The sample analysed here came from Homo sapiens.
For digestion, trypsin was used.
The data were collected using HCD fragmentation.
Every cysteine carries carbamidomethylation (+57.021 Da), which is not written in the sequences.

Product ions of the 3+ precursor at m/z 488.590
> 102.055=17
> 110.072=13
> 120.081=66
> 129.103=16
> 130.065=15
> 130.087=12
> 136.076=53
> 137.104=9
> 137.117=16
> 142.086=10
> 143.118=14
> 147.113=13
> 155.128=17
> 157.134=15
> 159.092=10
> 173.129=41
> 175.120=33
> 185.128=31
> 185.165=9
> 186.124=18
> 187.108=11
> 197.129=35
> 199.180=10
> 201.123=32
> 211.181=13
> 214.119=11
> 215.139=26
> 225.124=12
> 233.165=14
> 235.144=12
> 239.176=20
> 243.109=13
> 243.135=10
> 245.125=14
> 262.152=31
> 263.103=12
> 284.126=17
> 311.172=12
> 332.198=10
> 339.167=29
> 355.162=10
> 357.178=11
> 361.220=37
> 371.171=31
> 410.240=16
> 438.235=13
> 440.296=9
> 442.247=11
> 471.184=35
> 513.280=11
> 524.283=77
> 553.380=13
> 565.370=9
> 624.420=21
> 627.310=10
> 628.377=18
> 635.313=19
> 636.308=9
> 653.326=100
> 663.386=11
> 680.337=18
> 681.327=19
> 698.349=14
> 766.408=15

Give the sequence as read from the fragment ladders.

Converting the precursor at m/z 488.590 (3+) to neutral mass gives 1462.748 Da.

y ladder, read from the C-terminal end, beginning with water plus a proton (19.018):
y1 175.120: +156.102 = R
y2 262.152: +87.032 = S
y3 361.220: +99.068 = V
y4 524.283: +163.063 = Y
y5 653.326: +129.043 = E
y6 766.408: +113.082 = L/I
Subtract the last y ion from the whole peptide (MH+): 697.35 = a gap (residues unknown)

Here is the b series, read from the N-terminus and starting from a proton (1.007):
b2 243.135: +242.128 = a gap that could be E + L/I, or K + N
b3 357.178: +114.043 = N
b? 627.310: +270.132 = a gap that could be N + R
b? 698.349: +71.039 = A

So far the sequence reads <242.128>N<270.132>ALEYVSR, with masses in place of the unread parts. Leu and Ile weigh the same, so both are written L.

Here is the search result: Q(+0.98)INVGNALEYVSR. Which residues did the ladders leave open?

242.128: Q(+0.98)I, 242.127 by calculation
270.132: VGN, 270.133 by calculation
Its calculated mass is 1462.742 Da, and the precursor gives 1462.748.

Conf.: high
Annotated peaks:
- a1, 102.055
- immonium Y, 136.076
- AL-CO internal, 157.134
- y1, 175.120
- AL internal, 185.128
- NV-CO internal, 186.124
- VS internal, 187.108
- NV internal, 214.119
- a2, 215.139
- b2-H2O, 225.124
- GNA internal, 243.109
- b2, 243.135
- y2-NH3, 245.125
- y2, 262.152
- b3-H2O, 339.167
- b3, 357.178
- y3, 361.220
- b4-H2O, 438.235
- y4, 524.283
- b6, 627.310
- y5-H2O, 635.313
- y5, 653.326
- b7-H2O, 680.337
- b7-NH3, 681.327
- b7, 698.349
- y6, 766.408